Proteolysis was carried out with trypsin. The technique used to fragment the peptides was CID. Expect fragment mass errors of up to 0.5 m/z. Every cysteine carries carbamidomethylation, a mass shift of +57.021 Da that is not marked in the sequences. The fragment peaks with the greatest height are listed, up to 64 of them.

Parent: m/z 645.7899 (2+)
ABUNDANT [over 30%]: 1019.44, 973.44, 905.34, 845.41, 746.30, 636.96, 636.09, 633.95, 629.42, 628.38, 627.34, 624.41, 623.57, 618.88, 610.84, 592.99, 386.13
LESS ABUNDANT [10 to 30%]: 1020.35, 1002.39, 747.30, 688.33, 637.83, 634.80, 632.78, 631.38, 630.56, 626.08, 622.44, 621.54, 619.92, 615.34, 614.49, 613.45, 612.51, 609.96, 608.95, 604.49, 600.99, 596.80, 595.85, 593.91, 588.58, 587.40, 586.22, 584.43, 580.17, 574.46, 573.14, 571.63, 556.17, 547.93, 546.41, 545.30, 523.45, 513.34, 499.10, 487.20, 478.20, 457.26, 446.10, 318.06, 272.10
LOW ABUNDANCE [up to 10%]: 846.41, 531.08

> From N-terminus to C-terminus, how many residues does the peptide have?
The peptide is 10 residues long.

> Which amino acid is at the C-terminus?
Residue: arginine (R).

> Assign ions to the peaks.
272.10: y2 +PR
386.13: y3 +N
457.26: y4 +A
586.22: y5 +E
746.30: y6 +C
845.41: y7 +V
973.44: y8 +Q
487.20: y8^2
318.06: b2 +MW
446.10: b3 +Q
545.30: b4 +V
905.34: b7 +CEA
1019.44: b8 +N
1002.39: b8-NH3
636.96: parent-H2O^2
747.30: y6 M+1
846.41: y7 M+1
1020.35: b8 M+1

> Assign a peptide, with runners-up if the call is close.
MWQVCEANPR (very high, 99%)